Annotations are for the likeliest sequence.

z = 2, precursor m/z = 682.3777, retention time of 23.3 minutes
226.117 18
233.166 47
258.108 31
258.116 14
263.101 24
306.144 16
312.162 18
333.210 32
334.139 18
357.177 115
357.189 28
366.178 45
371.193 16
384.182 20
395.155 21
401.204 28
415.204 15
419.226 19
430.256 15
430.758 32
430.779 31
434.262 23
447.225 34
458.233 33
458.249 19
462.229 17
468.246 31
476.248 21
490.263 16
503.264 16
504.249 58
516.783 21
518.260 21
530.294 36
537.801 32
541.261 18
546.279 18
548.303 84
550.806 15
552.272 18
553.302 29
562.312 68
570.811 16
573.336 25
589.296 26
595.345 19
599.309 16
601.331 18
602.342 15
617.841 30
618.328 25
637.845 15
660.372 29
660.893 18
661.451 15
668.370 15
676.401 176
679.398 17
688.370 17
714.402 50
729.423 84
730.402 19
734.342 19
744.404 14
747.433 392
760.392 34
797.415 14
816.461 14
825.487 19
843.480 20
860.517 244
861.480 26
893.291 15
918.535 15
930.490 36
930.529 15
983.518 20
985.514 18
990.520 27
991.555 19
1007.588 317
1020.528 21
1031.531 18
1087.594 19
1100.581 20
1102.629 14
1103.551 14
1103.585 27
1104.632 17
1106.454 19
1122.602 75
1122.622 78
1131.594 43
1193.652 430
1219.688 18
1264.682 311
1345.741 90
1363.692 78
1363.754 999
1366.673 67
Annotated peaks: 258.108 -> internal AAD | 263.101 -> internal DF | 333.210 -> y3 | 334.139 -> internal ADF | 357.177 -> b4 | 430.758 -> y8++ | 434.262 -> y4 | 447.225 -> internal ADFL | 476.248 -> a5 | 504.249 -> b5 | 530.294 -> y5-H2O | 548.303 -> y5 | 553.302 -> y10-NH3++ | 599.309 -> b6-H2O | 660.372 -> a7 | 676.401 -> y6 | 688.370 -> b7 | 729.423 -> y7-H2O | 730.402 -> y7-NH3 | 747.433 -> y7 | 816.461 -> b8 | 843.480 -> y8-NH3 | 860.517 -> y8 | 930.490 -> b9 | 1007.588 -> y9 | 1100.581 -> b11-H2O | 1122.622 -> y10 | 1193.652 -> y11 | 1264.682 -> y12 | 1363.754 -> parent
Leading candidate: VAADFLAKNTSVK
How sure: secure
Modified residues: none; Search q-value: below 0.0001; Species: Escherichia coli; Observed mass: 1362.741 Da

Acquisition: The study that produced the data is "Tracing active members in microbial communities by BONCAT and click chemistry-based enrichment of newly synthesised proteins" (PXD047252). The study covers Saccharomyces cerevisiae and Escherichia coli str. K-12 substr. W3110. The sample: extract: newly synthesised protein eluate (amino acid-blocked streptavidin beads). Digestion of the proteins employed trypsin. The instrument was Bruker Daltonics timsTOF series.